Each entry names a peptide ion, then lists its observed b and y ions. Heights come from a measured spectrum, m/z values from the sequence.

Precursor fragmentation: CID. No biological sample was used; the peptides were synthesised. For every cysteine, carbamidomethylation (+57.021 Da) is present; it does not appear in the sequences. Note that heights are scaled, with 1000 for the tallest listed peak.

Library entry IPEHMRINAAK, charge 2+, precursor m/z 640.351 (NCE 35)
picco 218.150: 10 [y2]
picco 289.187: 20 [y3]
picco 340.187: 20 [b3]
picco 403.230: 20 [y4]
picco 439.239: 20 [b7^2]
picco 470.761: 200 [y8^2]
picco 477.246: 30 [b4]
picco 496.261: 60 [b8^2]
picco 516.314: 80 [y5]
picco 531.779: 150 [b9^2]
picco 535.282: 110 [y9^2]
picco 567.298: 290 [b10^2]
picco 583.809: 1000 [y10^2]
picco 608.286: 540 [b5]
picco 672.415: 60 [y6]
picco 764.387: 70 [b6]
picco 803.456: 80 [y7]
picco 877.471: 20 [b7]
picco 940.515: 100 [y8]
picco 991.514: 40 [b8]
picco 1062.551: 50 [b9]
picco 1069.557: 60 [y9]
picco 1133.588: 100 [b10]
picco 1166.610: 20 [y10]

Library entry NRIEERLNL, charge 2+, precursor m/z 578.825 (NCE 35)
picco 246.145: 20 [y2]
picco 271.151: 40 [b2]
picco 384.235: 20 [b3]
picco 399.714: 80 [b6^2]
picco 456.257: 50 [b7^2]
picco 513.278: 830 [b4]
picco 515.330: 90 [y4]
picco 521.804: 1000 [y8^2]
picco 642.321: 80 [b5]
picco 644.373: 220 [y5]
picco 773.415: 60 [y6]
picco 886.499: 100 [y7]
picco 911.506: 20 [b7]

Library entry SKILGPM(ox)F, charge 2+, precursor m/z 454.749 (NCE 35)
picco 166.086: 50 [y1]
picco 216.134: 90 [b2]
picco 313.122: 40 [y2]
picco 329.218: 70 [b3]
picco 372.210: 50 [b7^2]
picco 410.174: 100 [y3]
picco 411.233: 40 [y7^2]
picco 442.302: 1000 [b4]
picco 467.196: 880 [y4]
picco 499.324: 90 [b5]
picco 580.280: 90 [y5]
picco 596.377: 10 [b6]
picco 693.364: 130 [y6]
picco 743.412: 120 [b7]

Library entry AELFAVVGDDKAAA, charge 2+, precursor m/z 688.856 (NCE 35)
picco 314.171: 20 [b3]
picco 360.224: 10 [y4]
picco 423.222: 10 [y9^2]
picco 461.239: 20 [b4]
picco 475.251: 20 [y5]
picco 532.277: 50 [b5]
picco 573.295: 60 [b11^2]
picco 588.817: 60 [y12^2]
picco 590.278: 50 [y6]
picco 608.814: 220 [b12^2]
picco 631.345: 200 [b6]
picco 644.333: 1000 [b13^2]
picco 647.299: 220 [y7]
picco 653.338: 80 [y13^2]
picco 730.413: 140 [b7]
picco 746.368: 130 [y8]
picco 787.435: 50 [b8]
picco 845.436: 60 [y9]
picco 902.462: 30 [b9]
picco 916.473: 40 [y10]
picco 1017.489: 30 [b10]
picco 1063.542: 20 [y11]
picco 1145.584: 50 [b11]
picco 1216.621: 150 [b12]

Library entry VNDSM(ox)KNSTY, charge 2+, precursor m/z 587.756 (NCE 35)
picco 182.081: 362 [y1]
picco 214.119: 276 [b2]
picco 283.129: 483 [y2]
picco 329.146: 310 [b3]
picco 370.161: 52 [y3]
picco 403.179: 86 [b7^2]
picco 416.178: 121 [b4]
picco 423.687: 121 [y7^2]
picco 446.695: 103 [b8^2]
picco 481.200: 52 [y8^2]
picco 484.204: 86 [y4]
picco 497.219: 1000 [b9^2]
picco 538.222: 448 [y9^2]
picco 563.213: 362 [b5]
picco 612.299: 241 [y5]
picco 691.308: 259 [b6]
picco 759.334: 155 [y6]
picco 805.351: 379 [b7]
picco 846.366: 362 [y7]
picco 892.383: 604 [b8]
picco 961.393: 811 [y8]
picco 993.431: 862 [b9]
picco 1075.436: 69 [y9]

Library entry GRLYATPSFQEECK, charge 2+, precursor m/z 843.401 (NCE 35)
picco 307.143: 280 [y2]
picco 327.214: 30 [b3]
picco 436.186: 100 [y3]
picco 490.277: 100 [b4]
picco 497.261: 10 [b9^2]
picco 561.314: 250 [b5]
picco 565.229: 140 [y4]
picco 625.812: 30 [b11^2]
picco 662.362: 800 [b6]
picco 680.298: 10 [y11^2]
picco 690.333: 50 [b12^2]
picco 693.287: 100 [y5]
picco 736.840: 20 [y12^2]
picco 759.415: 30 [b7]
picco 770.348: 60 [b13^2]
picco 814.891: 330 [y13^2]
picco 846.447: 20 [b8]
picco 927.388: 60 [y7]
picco 993.515: 290 [b9]
picco 1024.440: 1000 [y8]
picco 1121.574: 380 [b10]
picco 1125.488: 280 [y9]
picco 1196.525: 110 [y10]
picco 1250.616: 430 [b11]
picco 1359.589: 70 [y11]
picco 1379.659: 740 [b12]
picco 1472.673: 100 [y12]
picco 1539.690: 130 [b13]

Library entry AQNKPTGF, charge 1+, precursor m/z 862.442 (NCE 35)
picco 314.146: 480 [b3]
picco 324.155: 30 [y3]
picco 421.208: 650 [y4]
picco 442.241: 570 [b4]
picco 539.294: 190 [b5]
picco 549.303: 590 [y5]
picco 640.341: 420 [b6]
picco 663.346: 1000 [y6]
picco 697.363: 520 [b7]
picco 791.405: 60 [y7]

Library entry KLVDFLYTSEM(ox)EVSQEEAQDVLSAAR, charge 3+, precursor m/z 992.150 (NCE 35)
picco 317.193: 110 [y3]
picco 341.255: 30 [b3]
picco 404.225: 720 [y4]
picco 430.235: 20 [y8^2]
picco 456.282: 70 [b4]
picco 517.309: 580 [y5]
picco 530.275: 10 [y10^2]
picco 594.796: 40 [y11^2]
picco 598.814: 30 [b10^2]
picco 603.350: 100 [b5]
picco 616.378: 290 [y6]
picco 658.826: 50 [y12^2]
picco 672.331: 20 [b11^2]
picco 702.342: 120 [y13^2]
picco 716.434: 360 [b6]
picco 731.405: 770 [y7]
picco 736.853: 100 [b12^2]
picco 751.876: 60 [y14^2]
picco 786.387: 170 [b13^2]
picco 816.397: 40 [y15^2]
picco 829.903: 110 [b14^2]
picco 859.463: 790 [y8]
picco 879.497: 390 [b7]
picco 889.915: 50 [y16^2]
picco 893.932: 100 [b15^2]
picco 930.500: 760 [y9]
picco 954.436: 80 [y17^2]
picco 958.453: 570 [b16^2]
picco 980.545: 370 [b8]
picco 1022.975: 260 [b17^2]
picco 1048.476: 250 [y19^2]
picco 1058.493: 220 [b18^2]
picco 1059.543: 960 [y10]
picco 1067.577: 110 [b9]
picco 1122.522: 390 [b19^2]
picco 1130.008: 260 [y20^2]
picco 1180.036: 320 [b20^2]
picco 1186.550: 70 [y21^2]
picco 1188.585: 430 [y11]
picco 1196.620: 110 [b10]
picco 1229.570: 570 [b21^2]
picco 1260.084: 60 [y22^2]
picco 1286.112: 1000 [b22^2]
picco 1316.644: 210 [y12]
picco 1317.597: 90 [y23^2]
picco 1329.628: 420 [b23^2]
picco 1343.655: 70 [b11]
picco 1365.147: 330 [b24^2]
picco 1400.665: 390 [b25^2]
picco 1403.676: 450 [y13]
picco 1423.674: 20 [y25^2]
picco 1472.698: 100 [b12]
picco 1502.745: 40 [y14]
picco 1571.766: 280 [b13]
picco 1658.798: 80 [b14]
picco 1786.857: 20 [b15]

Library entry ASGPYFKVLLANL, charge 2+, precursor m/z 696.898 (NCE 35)
picco 246.145: 111 [y2]
picco 317.182: 56 [y3]
picco 430.266: 111 [y4]
picco 538.811: 111 [b10^2]
picco 543.350: 56 [y5]
picco 574.329: 167 [b11^2]
picco 589.353: 111 [y10^2]
picco 617.863: 111 [y11^2]
picco 623.282: 222 [b6]
picco 631.351: 1000 [b12^2]
picco 770.513: 111 [y7]
picco 850.446: 56 [b8]
picco 917.582: 111 [y8]
picco 963.530: 222 [b9]
picco 1076.614: 389 [b10]
picco 1147.651: 333 [b11]

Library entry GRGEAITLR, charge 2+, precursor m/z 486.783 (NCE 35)
picco 175.119: 479 [y1]
picco 214.130: 178 [b2]
picco 271.151: 137 [b3]
picco 288.203: 96 [y2]
picco 343.185: 41 [b7^2]
picco 389.251: 315 [y3]
picco 400.194: 343 [b4]
picco 458.272: 41 [y8^2]
picco 471.231: 110 [b5]
picco 502.335: 178 [y4]
picco 573.372: 603 [y5]
picco 584.315: 411 [b6]
picco 685.363: 425 [b7]
picco 702.414: 164 [y6]
picco 759.436: 1000 [y7]
picco 798.447: 548 [b8]

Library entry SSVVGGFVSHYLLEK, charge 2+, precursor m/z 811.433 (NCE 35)
picco 274.140: 60 [b3]
picco 276.155: 70 [y2]
picco 373.208: 40 [b4]
picco 389.239: 150 [y3]
picco 430.230: 20 [b5]
picco 445.243: 20 [y7^2]
picco 479.243: 20 [b10^2]
picco 487.251: 30 [b6]
picco 494.777: 50 [y8^2]
picco 502.324: 130 [y4]
picco 560.775: 30 [b11^2]
picco 568.311: 50 [y9^2]
picco 596.822: 70 [y10^2]
picco 617.317: 50 [b12^2]
picco 625.332: 370 [y11^2]
picco 634.320: 50 [b7]
picco 665.387: 260 [y5]
picco 673.859: 40 [b13^2]
picco 674.867: 630 [y12^2]
picco 724.401: 230 [y13^2]
picco 733.388: 70 [b8]
picco 738.380: 60 [b14^2]
picco 767.917: 90 [y14^2]
picco 802.446: 1000 [y6]
picco 820.420: 20 [b9]
picco 889.478: 450 [y7]
picco 957.479: 100 [b10]
picco 988.546: 330 [y8]
picco 1120.542: 190 [b11]
picco 1135.615: 170 [y9]
picco 1192.636: 260 [y10]
picco 1233.626: 270 [b12]
picco 1249.658: 680 [y11]
picco 1346.710: 320 [b13]
picco 1348.726: 130 [y12]
picco 1447.794: 40 [y13]
picco 1475.753: 270 [b14]

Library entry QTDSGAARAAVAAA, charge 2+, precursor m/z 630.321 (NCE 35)
picco 232.129: 30 [y3]
picco 345.140: 20 [b3]
picco 402.235: 20 [y5]
picco 414.738: 30 [y10^2]
picco 429.707: 10 [b9^2]
picco 432.173: 30 [b4]
picco 458.254: 10 [y11^2]
picco 465.225: 40 [b10^2]
picco 489.194: 20 [b5]
picco 514.760: 230 [b11^2]
picco 515.767: 20 [y12^2]
picco 550.278: 790 [b12^2]
picco 560.231: 50 [b6]
picco 566.291: 30 [y13^2]
picco 585.797: 1000 [b13^2]
picco 700.410: 50 [y8]
picco 771.447: 30 [y9]
picco 787.369: 50 [b8]
picco 828.469: 50 [y10]
picco 858.406: 50 [b9]
picco 915.501: 40 [y11]
picco 1028.512: 110 [b11]
picco 1030.528: 40 [y12]
picco 1099.549: 40 [b12]

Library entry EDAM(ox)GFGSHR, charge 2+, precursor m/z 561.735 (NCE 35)
picco 175.119: 110 [y1]
picco 245.077: 80 [b2]
picco 312.178: 110 [y2]
picco 316.114: 30 [b3]
picco 330.664: 20 [y6^2]
picco 399.210: 110 [y3]
picco 404.182: 130 [y7^2]
picco 439.701: 1000 [y8^2]
picco 456.231: 490 [y4]
picco 463.149: 90 [b4]
picco 497.214: 160 [y9^2]
picco 520.171: 40 [b5]
picco 603.300: 160 [y5]
picco 660.321: 510 [y6]
picco 667.239: 60 [b6]
picco 724.261: 20 [b7]
picco 807.357: 100 [y7]
picco 811.293: 30 [b8]
picco 878.394: 180 [y8]
picco 948.352: 120 [b9]
picco 993.421: 20 [y9]